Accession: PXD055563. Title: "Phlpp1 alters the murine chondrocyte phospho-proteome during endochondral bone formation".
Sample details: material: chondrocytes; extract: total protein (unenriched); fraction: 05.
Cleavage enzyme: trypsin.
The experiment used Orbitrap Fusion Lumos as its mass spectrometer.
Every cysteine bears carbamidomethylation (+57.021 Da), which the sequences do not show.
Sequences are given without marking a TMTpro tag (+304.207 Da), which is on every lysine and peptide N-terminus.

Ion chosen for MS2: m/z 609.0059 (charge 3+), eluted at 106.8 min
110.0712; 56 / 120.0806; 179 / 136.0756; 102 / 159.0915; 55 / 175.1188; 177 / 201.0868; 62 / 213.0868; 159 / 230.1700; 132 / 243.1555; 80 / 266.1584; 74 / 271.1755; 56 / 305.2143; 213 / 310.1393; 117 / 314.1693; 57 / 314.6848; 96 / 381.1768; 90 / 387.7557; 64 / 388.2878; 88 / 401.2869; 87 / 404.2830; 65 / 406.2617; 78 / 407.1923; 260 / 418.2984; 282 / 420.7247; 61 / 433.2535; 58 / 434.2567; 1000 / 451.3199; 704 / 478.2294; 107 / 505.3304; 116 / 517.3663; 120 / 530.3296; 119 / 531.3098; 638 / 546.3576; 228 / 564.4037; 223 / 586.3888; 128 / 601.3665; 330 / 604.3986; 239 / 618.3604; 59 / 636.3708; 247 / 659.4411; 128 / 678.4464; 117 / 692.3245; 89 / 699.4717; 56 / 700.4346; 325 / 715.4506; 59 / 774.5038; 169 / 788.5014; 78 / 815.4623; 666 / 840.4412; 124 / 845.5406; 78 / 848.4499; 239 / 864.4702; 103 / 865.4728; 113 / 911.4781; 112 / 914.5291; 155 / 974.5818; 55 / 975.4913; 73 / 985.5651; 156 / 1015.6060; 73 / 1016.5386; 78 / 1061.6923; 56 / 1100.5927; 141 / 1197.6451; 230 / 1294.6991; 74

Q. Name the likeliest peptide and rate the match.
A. EPPPDAVDVAELLR (confidence 99%)

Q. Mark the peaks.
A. 434.2567 [b1] | 815.4623 [y7] | 531.3098 [b2] | 601.3665 [y5] | 700.4346 [y6] | 407.1923 [PPPD internal] | 1197.6451 [y11] | 305.2143 [whole tag] | 175.1188 [y1] | 213.0868 [PD internal] | 985.5651 [y9] | 914.5291 [y8] | 1100.5927 [y10] | 840.4412 [b5] | 530.3296 [y4] | 310.1393 [PPD internal] | 911.4781 [b6] | 478.2294 [PPPDA internal] | 381.1768 [PPDA internal] | 401.2869 [y3] | 406.2617 [a1] | 1294.6991 [y12] | 201.0868 [AE internal] | 314.1693 [VDV internal] | 271.1755 [y2-NH3]